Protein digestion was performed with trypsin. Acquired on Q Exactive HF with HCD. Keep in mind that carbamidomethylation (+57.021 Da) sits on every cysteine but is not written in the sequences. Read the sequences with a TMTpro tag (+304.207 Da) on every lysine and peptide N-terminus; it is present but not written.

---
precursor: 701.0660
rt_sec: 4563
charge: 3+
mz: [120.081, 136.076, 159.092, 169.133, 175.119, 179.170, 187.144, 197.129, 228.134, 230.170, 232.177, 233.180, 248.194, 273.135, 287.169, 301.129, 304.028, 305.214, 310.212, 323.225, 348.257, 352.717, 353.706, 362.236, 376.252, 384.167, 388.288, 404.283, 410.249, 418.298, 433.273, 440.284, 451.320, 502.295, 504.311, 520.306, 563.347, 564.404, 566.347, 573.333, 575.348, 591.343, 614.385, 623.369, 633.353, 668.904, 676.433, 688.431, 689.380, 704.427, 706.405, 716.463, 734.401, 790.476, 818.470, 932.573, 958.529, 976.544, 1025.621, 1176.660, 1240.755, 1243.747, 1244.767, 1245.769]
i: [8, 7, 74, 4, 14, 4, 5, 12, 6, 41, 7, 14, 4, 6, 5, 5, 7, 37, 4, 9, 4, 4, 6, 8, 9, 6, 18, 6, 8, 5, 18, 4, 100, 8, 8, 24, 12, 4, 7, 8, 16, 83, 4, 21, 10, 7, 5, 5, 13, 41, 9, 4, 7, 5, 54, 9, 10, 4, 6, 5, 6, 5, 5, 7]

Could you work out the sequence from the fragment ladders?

Precursor m/z 701.0660 at 3+ works out to 2100.176 Da neutral mass.

y-ion ladder, read starting at the C-terminus, from H2O plus a proton (19.018):
y1 451.320: +432.302 = K(+304.21)
y2 566.347: +115.027 = D
y3 623.369: +57.022 = G
Step from the last y ion to MH+: 1477.81 = an open gap

b ions in order from the N-terminus, measured from a proton (1.007):
b1 362.236: +361.229 = G with the terminal +304.21
b2 433.273: +71.037 = A
b3 520.306: +87.033 = S
b4 591.343: +71.037 = A
b5 704.427: +113.084 = L/I
b6 818.470: +114.043 = N

Between the cleavages of b 818.470 and y 623.369, by the precursor mass: 660.35 = an open gap

Sequence with mass gaps: GASALN[660.35]GDK. L is written for L/I.

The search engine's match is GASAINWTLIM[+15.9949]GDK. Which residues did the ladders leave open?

WTLIM[+15.9949] accounts for the 660.35 gap (calc. 660.331).
Total: 2100.153 Da calculated, 2100.176 Da from the precursor.

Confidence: 90%
Annotated peaks: {"451.320": "y1", "591.343": "b4", "159.092": "Imm-W", "818.470": "b6", "704.427": "b5", "305.214": "whole tag", "520.306": "b3", "623.369": "y3", "433.273": "b2", "563.347": "a4", "633.353": "y8-H2O^2", "706.405": "y4-CH4SO", "932.573": "y6-CH4SO", "573.333": "b4-H2O", "362.236": "b1", "502.295": "b3-H2O", "566.347": "y2", "273.135": "internal NW-CO", "228.134": "internal IN", "790.476": "a6", "301.129": "internal NW", "676.433": "a5"}